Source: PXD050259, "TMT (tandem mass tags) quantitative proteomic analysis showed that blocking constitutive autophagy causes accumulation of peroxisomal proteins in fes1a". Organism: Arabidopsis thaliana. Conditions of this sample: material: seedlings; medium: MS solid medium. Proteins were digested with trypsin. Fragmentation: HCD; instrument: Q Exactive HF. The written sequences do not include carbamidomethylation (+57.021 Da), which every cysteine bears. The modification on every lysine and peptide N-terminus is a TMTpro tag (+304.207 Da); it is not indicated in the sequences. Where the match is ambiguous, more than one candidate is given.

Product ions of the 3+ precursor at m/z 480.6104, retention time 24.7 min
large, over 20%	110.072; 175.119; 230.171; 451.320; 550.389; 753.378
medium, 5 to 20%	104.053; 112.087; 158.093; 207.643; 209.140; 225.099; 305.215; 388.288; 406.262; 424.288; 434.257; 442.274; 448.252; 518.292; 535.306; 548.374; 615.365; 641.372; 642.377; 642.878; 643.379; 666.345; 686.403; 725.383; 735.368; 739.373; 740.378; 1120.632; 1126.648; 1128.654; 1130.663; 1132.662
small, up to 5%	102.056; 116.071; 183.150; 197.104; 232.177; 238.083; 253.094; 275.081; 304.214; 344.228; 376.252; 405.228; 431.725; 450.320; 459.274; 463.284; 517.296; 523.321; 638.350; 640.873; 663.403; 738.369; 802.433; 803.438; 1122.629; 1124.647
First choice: ETMSHVK (0.99)
PTMs: only the fixed ones
Formula: C50[13C]14H108N12[15N]4O18S
Monoisotopic mass: 1438.8099 Da
Precursor error: -0.4 ppm
Matched intensity: 51%
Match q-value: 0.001
Precursor neutral mass: 1438.809 Da
Residues the ladder does not order: none
Ions assigned: 110.072 imm. H, 451.320 y1, 550.389 y2, 753.378 b4, 535.306 b2, 305.215 whole tag, 434.257 b1, 666.345 b3, 735.368 b4-H2O, 104.053 imm. M, 225.099 int. SH, 725.383 a4, 406.262 a1, 197.104 int. SH-CO, 638.350 a3, 102.056 imm. E, 517.296 b2-H2O, 344.228 y3^2+